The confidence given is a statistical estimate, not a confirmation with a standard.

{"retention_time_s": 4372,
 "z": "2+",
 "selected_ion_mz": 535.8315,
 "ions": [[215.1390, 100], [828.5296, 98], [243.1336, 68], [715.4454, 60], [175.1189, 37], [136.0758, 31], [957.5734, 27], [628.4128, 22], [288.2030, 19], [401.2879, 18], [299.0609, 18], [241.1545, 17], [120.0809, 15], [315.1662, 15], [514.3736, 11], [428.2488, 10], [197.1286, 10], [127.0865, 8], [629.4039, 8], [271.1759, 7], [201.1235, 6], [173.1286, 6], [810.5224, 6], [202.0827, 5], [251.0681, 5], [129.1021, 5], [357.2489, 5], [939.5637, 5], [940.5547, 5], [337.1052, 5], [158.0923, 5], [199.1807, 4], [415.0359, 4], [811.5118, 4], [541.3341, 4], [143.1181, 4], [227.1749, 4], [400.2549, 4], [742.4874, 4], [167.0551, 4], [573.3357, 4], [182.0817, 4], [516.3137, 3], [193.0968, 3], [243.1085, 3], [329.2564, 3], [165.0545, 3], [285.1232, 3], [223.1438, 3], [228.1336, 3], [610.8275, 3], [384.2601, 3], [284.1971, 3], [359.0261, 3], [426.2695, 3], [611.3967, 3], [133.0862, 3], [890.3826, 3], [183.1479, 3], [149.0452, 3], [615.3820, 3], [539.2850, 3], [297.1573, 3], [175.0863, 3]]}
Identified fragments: 175.1189 is y1; 288.2030 is y2; 401.2879 is y3; 514.3736 is y4; 628.4128 is y5; 715.4454 is y6; 828.5296 is y7; 957.5734 is y8; 243.1336 is b2; 158.0923 is y1-NH3; 271.1759 is y2-NH3; 384.2601 is y3-NH3; 810.5224 is y7-H2O; 939.5637 is y8-H2O; 940.5547 is y8-NH3; 539.2850 is b5-H2O; 215.1390 is a2; 173.1286 is internal-LS-CO; 199.1807 is internal-LI-CO; 201.1235 is internal-LS; 202.0827 is internal-SN; 227.1749 is internal-LI; 228.1336 is internal-NL; 297.1573 is internal-LSN-H2O; 315.1662 is internal-LSN; 428.2488 is internal-LSNL
Peptide candidates:
1. LELSNLILR, almost certain, 99%
Mods: none
Molecular formula: C48H87N13O14
Precursor error: -1.0 ppm
Matched intensity: 71%
Bond coverage: 8 of 8
Protein match: Inositol polyphosphate-related phosphatase domain-containing protein (PTSG_10021, F2UPA0)
Location: 386-394
Taxon: Salpingoeca rosetta
Precursor neutral mass: 1069.648 Da
Residues whose order the peaks leave open: none

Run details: The study examines the function and protein binding partners of the bacterial sulfonolipid IOR-1A, an inhibitor of rosette formation in the choanoflagellate Salpingoeca rosetta. Synthetic photoaffinity IOR probes were applied to live cells or lysates of S. rosetta and of the bacteria Algoriphagus machipongonensis and Echinicola pacifica. After UV crosslinking, probe-bound proteins were enriched and identified by chemical proteomics. The digesting enzyme was trypsin.